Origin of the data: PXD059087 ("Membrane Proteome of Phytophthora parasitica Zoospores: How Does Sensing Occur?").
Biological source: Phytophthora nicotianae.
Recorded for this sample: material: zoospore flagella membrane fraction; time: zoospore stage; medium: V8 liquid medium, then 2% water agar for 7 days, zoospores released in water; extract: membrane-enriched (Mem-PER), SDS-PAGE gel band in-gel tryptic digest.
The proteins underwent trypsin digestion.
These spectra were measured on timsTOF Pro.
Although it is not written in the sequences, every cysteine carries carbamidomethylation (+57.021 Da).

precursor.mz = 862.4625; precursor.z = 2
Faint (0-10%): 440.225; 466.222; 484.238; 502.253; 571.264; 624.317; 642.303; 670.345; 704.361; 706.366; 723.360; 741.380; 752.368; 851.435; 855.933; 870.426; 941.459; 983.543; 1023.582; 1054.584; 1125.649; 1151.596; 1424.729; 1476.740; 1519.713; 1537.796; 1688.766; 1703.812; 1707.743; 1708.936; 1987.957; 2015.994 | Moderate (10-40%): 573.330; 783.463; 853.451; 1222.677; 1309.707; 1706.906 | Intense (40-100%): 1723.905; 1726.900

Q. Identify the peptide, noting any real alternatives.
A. VSIDSPAAEAPIPESIK [high]

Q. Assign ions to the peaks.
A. {"1222.677": "y12", "573.330": "y5", "853.451": "parent-H2O²⁺", "783.463": "y7", "1309.707": "y13", "983.543": "y9", "941.459": "b10", "741.380": "b8", "1151.596": "b12", "704.361": "y14-NH3²⁺", "870.426": "b9", "723.360": "b8-H2O", "502.253": "b5", "484.238": "b5-H2O", "1537.796": "y15", "1054.584": "y10", "670.345": "b7", "1424.729": "y14"}

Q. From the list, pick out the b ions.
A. b5, b7, b8, b9, b10 and b12.

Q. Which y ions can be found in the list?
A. y5, y7, y9, y10, y12, y13, y14 and y15.

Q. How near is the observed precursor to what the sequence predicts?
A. The error is +3.7 ppm, given a calculated m/z of 862.4593.

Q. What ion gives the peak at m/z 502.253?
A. m/z 502.253: b5, the first 5 residues (VSIDS), charge 1+.